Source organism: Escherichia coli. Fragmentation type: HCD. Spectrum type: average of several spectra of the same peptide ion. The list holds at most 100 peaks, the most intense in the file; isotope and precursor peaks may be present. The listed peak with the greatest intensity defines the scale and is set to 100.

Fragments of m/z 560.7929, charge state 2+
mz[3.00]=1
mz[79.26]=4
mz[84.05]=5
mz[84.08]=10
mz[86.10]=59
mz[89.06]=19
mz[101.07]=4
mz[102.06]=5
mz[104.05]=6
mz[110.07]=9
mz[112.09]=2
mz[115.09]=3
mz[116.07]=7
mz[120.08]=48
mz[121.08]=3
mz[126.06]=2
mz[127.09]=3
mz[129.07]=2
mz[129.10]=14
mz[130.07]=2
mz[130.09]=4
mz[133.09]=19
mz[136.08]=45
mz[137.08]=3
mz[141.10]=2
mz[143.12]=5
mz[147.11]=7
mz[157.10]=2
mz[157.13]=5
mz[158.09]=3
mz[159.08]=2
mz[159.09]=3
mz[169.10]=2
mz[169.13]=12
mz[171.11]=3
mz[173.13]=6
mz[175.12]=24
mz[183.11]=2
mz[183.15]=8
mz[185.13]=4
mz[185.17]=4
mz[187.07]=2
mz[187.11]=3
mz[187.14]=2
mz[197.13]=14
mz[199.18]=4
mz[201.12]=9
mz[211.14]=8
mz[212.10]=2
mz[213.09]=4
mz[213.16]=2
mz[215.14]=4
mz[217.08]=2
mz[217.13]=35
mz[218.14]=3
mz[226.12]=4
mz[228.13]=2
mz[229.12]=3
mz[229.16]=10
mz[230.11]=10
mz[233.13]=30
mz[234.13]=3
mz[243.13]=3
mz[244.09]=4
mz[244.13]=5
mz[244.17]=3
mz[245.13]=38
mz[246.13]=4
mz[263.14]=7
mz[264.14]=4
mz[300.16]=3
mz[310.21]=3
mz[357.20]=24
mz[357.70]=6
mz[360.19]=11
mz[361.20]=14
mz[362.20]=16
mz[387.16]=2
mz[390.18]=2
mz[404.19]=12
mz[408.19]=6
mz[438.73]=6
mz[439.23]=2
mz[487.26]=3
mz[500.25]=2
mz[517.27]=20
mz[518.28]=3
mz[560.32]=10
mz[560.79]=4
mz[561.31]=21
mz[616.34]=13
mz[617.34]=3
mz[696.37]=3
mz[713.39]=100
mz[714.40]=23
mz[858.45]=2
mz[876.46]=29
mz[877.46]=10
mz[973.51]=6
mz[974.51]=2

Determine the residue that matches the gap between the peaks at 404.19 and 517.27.
The residue matching the gap of 113.08 is leucine or isoleucine (L/I), residue mass 113.08.

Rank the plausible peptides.
1) FPYPVIGGDR: very strong, 99%

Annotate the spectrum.
mz,ion
713.39,y7
86.10,L/I immonium
120.08,F immonium
136.08,Y immonium
245.13,b2
217.13,a2
876.46,y8
175.12,y1
357.20,y7++
714.40,y7 M+1
517.27,y5
197.13,int PV
616.34,y6
169.13,int PV-CO
404.19,y4
360.19,int YPV
877.46,y8 M+1
408.19,b3
973.51,y9
357.70,y7++ M+1
438.73,y8++
143.12,int IG-CO
185.17,int VI-CO
246.13,b2 M+1
560.79,precursor++
171.11,int IG
617.34,y6 M+1
121.08,F immonium M+1
696.37,y7-NH3
518.28,y5 M+1
487.26,y9++
137.08,Y immonium M+1
218.14,a2 M+1
310.21,int PVI
158.09,y1-NH3
213.16,int VI
228.13,int IGG
974.51,y9 M+1
439.23,y8++ M+1
390.18,b3-H2O
112.09,R-NH3 immonium
858.45,y8-H2O
500.25,y5-NH3
387.16,y4-NH3

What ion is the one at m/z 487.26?
The peak at m/z 487.26 is y9++: the last 9 residues (PYPVIGGDR), charge 2+.

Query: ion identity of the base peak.
For m/z 713.39, the assignment is y7: the last 7 residues (PVIGGDR), charge 1+.

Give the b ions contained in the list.
b2 and b3.

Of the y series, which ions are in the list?
y1, y4, y5, y6, y7, y8 and y9.